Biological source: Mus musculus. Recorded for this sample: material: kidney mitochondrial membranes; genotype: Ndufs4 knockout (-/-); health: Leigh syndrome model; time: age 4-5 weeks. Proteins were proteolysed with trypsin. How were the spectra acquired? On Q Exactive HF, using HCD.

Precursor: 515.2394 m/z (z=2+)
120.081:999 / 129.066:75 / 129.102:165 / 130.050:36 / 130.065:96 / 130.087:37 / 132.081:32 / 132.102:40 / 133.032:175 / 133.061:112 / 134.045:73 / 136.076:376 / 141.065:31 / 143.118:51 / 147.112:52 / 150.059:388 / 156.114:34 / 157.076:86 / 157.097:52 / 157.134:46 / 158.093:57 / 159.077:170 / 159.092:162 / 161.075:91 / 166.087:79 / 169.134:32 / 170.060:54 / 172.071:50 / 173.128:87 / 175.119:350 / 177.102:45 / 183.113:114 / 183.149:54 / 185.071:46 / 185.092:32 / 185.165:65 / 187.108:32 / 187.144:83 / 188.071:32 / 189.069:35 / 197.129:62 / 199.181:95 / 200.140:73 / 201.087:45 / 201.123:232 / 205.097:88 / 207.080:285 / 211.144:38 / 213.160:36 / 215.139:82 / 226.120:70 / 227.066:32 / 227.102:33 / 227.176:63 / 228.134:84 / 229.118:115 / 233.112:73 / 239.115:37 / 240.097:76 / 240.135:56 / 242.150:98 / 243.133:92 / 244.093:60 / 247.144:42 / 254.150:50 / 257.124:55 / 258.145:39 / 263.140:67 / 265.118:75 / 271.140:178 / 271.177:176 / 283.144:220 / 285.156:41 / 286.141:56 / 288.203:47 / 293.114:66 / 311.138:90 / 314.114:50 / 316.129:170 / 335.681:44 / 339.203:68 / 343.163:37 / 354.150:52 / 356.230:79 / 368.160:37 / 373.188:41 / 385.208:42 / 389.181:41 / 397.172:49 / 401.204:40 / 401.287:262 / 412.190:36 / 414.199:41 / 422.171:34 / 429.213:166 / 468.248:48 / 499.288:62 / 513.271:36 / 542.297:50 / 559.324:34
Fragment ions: 120.081 immonium F, 150.059 y1, 136.076 immonium Y, 207.080 y2, 271.140 b3, 129.102 a2, 157.097 b2, 354.150 y3, 414.199 internal-GNIE, 285.156 internal-GNI, 368.160 internal-YFG, 513.271 b5, 189.069 y2-H2O
Call: VGNIEYFGM (prob. 0.65) or other (prob. 0.35)
Observed mass: 1028.464 Da